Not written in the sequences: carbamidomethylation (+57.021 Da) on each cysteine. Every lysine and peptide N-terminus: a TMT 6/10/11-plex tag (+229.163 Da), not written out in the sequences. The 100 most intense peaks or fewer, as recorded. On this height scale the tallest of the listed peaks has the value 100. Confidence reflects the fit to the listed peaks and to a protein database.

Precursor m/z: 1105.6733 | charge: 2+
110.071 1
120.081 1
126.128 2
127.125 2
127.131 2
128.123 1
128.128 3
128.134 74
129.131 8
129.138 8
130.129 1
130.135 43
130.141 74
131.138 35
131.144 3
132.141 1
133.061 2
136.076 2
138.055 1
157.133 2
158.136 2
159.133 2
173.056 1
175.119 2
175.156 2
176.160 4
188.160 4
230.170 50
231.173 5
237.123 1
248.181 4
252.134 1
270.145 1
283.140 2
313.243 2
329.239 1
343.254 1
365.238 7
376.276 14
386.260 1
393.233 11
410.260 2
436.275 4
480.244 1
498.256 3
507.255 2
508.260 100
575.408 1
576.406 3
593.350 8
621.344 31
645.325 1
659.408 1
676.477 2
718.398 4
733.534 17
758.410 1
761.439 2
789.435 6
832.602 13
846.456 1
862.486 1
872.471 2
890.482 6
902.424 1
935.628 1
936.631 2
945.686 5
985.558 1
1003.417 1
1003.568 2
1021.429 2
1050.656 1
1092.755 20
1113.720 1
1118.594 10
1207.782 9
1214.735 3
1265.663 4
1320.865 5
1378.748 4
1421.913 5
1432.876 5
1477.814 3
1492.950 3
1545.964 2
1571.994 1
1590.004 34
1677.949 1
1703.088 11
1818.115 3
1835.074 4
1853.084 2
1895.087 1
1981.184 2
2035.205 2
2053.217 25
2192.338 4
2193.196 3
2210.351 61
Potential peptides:
1) YDLPATIDFIVKK (prob. 0.99)
Mods: only the fixed ones
Elemental formula: C97[13C]12H175N18[15N]3O26
Error: -0.5 ppm
Explained intensity: 87%
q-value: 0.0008
Source protein: Gastric triacylglycerol lipase (LIPF, P07098)
Protein positions: 148-160
Protein's organism: Homo sapiens
Measured neutral mass: 2209.332 Da
Residues the ladder does not order: none
Ions assigned: imm. F at 120.081 | reporter at 126.128 | reporter at 127.125 | reporter at 127.131 | reporter at 128.123 | reporter at 128.128 | reporter at 128.134 | reporter at 129.131 | reporter at 129.138 | reporter at 130.129 | reporter at 130.135 | reporter at 130.141 | reporter at 131.138 | reporter at 131.144 | reporter 13C at 132.141 | imm. Y at 136.076 | whole tag at 230.170 | whole tag 13C at 231.173 | internal PAT-18 at 252.134 | internal PAT at 270.145 | a1 at 365.238 | y1 at 376.276 | b1 at 393.233 | internal PATID at 498.256 | b2 at 508.260 | a3 at 593.350 | b3 at 621.344 | internal PATIDF at 645.325 | b4 at 718.398 | y2 at 733.534 | a5 at 761.439 | b5 at 789.435 | y3 at 832.602 | a6 at 862.486 | b6-18 at 872.471 | b6 at 890.482 | y4 at 945.686 | b7-18 at 985.558 | b7 at 1003.568 | y5 at 1092.755 | b8 at 1118.594 | y6 at 1207.782 | b9 at 1265.663 | y7 at 1320.865 | b10 at 1378.748 | y8 at 1421.913 | b11 at 1477.814 | y9 at 1492.950 | y10-18 at 1571.994 | y10 at 1590.004 | y11 at 1703.088 | y12 at 1818.115 | b12 at 1835.074 | prec at 2210.351

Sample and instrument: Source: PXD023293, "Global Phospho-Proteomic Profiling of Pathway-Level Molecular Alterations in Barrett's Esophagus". The analysed material came from Homo sapiens. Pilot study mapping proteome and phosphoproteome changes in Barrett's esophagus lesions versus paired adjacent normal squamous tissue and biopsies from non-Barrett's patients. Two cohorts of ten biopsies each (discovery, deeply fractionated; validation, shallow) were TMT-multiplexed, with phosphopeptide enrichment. Recorded for this sample: material: esophageal biopsy; multiplexed: Barrett's esophagus, paired adjacent normal and non-Barrett's control biopsies. The digest was prepared with trypsin. Instrument used: Q Exactive HF-X. Note that fragments of known charge are reported as if singly charged.